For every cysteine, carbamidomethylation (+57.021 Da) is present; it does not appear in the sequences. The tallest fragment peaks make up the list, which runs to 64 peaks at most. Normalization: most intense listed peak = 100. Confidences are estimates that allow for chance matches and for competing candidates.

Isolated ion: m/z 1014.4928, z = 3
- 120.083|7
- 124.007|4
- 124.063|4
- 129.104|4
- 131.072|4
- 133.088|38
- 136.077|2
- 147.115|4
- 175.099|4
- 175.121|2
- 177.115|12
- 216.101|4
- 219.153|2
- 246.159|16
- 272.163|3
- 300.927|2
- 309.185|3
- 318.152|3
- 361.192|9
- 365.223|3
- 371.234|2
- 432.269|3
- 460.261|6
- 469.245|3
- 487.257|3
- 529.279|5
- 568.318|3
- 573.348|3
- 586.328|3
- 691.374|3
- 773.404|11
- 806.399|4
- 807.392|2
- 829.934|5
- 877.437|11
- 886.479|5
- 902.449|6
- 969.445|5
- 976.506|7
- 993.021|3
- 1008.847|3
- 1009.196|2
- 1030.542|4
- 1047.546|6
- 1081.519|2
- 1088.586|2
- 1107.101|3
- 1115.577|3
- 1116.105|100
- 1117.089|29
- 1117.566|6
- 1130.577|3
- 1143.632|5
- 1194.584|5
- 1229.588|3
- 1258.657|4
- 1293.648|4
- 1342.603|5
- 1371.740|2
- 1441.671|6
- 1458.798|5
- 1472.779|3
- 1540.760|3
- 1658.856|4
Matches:
  KQTFDFSDPYFESGVVM[Oxidation]AVADTNDTIK 90%
Formula: C135H201N31O47S; Share of listed intensity explained: 16%; Organism: Carnobacterium maltaromaticum
Peak identities:
- 120.083|7 = imm F
- 124.007|4 = unassigned
- 124.063|4 = unassigned
- 129.104|4 = y1-H2O
- 131.072|4 = unassigned
- 133.088|38 = unassigned
- 136.077|2 = imm Y
- 147.115|4 = y1
- 175.099|4 = unassigned
- 175.121|2 = unassigned
- 177.115|12 = unassigned
- 216.101|4 = unassigned
- 219.153|2 = unassigned
- 246.159|16 = unassigned
- 272.163|3 = unassigned
- 300.927|2 = unassigned
- 309.185|3 = unassigned
- 318.152|3 = unassigned
- 361.192|9 = unassigned
- 365.223|3 = unassigned
- 371.234|2 = unassigned
- 432.269|3 = unassigned
- 460.261|6 = unassigned
- 469.245|3 = unassigned
- 487.257|3 = unassigned
- 529.279|5 = unassigned
- 568.318|3 = unassigned
- 573.348|3 = unassigned
- 586.328|3 = unassigned
- 691.374|3 = y6
- 773.404|11 = unassigned
- 806.399|4 = y7
- 807.392|2 = unassigned
- 829.934|5 = unassigned
- 877.437|11 = y8
- 886.479|5 = unassigned
- 902.449|6 = unassigned
- 969.445|5 = b8
- 976.506|7 = y9
- 993.021|3 = unassigned
- 1008.847|3 = unassigned
- 1009.196|2 = unassigned
- 1030.542|4 = unassigned
- 1047.546|6 = y10
- 1081.519|2 = unassigned
- 1088.586|2 = unassigned
- 1107.101|3 = unassigned
- 1115.577|3 = unassigned
- 1116.105|100 = unassigned
- 1117.089|29 = unassigned
- 1117.566|6 = unassigned
- 1130.577|3 = y11-CH4SO
- 1143.632|5 = unassigned
- 1194.584|5 = y11
- 1229.588|3 = unassigned
- 1258.657|4 = unassigned
- 1293.648|4 = y12
- 1342.603|5 = unassigned
- 1371.740|2 = unassigned
- 1441.671|6 = unassigned
- 1458.798|5 = unassigned
- 1472.779|3 = y15-CH4SO
- 1540.760|3 = unassigned
- 1658.856|4 = unassigned

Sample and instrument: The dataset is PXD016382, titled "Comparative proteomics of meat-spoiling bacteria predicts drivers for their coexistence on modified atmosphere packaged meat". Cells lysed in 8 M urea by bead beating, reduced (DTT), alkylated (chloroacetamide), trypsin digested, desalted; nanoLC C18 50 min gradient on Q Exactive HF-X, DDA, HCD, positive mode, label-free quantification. Recorded for this sample: material: bacterial cells; medium: meat simulation medium; time: exponential growth phase. Enzyme used for proteolysis: trypsin. Instrument used: Q Exactive HF-X. Fragmentation used: HCD.